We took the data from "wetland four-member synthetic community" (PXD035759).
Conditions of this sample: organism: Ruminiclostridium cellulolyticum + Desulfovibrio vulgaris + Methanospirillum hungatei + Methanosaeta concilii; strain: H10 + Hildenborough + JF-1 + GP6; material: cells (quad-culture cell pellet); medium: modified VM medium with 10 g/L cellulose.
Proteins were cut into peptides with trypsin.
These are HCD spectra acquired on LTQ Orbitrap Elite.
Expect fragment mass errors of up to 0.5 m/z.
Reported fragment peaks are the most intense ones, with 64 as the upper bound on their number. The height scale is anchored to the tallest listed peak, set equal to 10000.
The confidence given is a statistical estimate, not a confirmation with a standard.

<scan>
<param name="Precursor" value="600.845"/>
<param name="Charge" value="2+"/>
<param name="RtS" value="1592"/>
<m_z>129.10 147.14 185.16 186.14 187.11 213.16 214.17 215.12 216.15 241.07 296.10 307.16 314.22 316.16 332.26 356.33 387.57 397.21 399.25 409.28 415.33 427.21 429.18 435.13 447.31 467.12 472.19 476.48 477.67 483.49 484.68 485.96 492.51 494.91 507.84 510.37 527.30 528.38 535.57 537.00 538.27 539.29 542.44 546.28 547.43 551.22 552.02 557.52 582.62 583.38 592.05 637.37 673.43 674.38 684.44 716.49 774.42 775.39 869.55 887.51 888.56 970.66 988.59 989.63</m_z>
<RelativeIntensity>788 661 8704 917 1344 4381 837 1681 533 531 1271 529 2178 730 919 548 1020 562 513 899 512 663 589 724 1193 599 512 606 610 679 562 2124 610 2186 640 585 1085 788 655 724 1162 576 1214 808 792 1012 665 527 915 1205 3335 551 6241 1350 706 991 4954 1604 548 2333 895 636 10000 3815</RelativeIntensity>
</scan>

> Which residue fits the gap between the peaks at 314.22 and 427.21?
Gap 112.99: leucine or isoleucine (L/I), residue mass 113.08.

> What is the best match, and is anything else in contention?
VITLTPEDGKK 99%

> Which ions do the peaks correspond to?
[(147.14, "y1"), (332.26, "y3"), (447.31, "y4"), (673.43, "y6"), (774.42, "y7"), (887.51, "y8"), (988.59, "y9"), (494.91, "y9^2+"), (213.16, "b2"), (314.22, "b3"), (427.21, "b4"), (528.38, "b5"), (129.10, "y1-H2O"), (429.18, "y4-H2O"), (485.96, "y9-H2O^2+"), (542.44, "y10-H2O^2+"), (296.10, "b3-H2O"), (409.28, "b4-H2O"), (510.37, "b5-H2O"), (185.16, "a2"), (399.25, "a4"), (592.05, "p-H2O^2+"), (674.38, "y6 M+1"), (775.39, "y7 M+1"), (888.56, "y8 M+1"), (989.63, "y9 M+1")]

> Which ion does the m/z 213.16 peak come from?
The m/z 213.16 peak is b2, meaning the first 2 residues (VI), charge 1+.

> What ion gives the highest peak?
The signal at m/z 988.59 is annotated y9: the last 9 residues (TLTPEDGKK), charge 1+.